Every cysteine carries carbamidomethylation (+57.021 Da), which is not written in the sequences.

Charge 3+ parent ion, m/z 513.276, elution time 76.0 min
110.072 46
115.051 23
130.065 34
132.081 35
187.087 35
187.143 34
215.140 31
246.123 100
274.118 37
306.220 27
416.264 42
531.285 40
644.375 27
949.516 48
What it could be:
  SWTITPAHIDGLAR (fairly high, 90%)
Formula: C69H108N20O20
Theoretical neutral mass: 1536.8049 Da
Fragment annotation:
110.072 46 imm. H
115.051 23 unassigned
130.065 34 unassigned
132.081 35 unassigned
187.087 35 unassigned
187.143 34 int TI-CO
215.140 31 int TI
246.123 100 a2
274.118 37 b2
306.220 27 unassigned
416.264 42 y4
531.285 40 y5
644.375 27 y6
949.516 48 y9

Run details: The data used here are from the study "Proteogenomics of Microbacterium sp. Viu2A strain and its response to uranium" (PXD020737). Taxonomy: Microbacterium sp. Sample details: strain: Viu2A. Digestion of the proteins employed trypsin. The instrument was Q Exactive HF.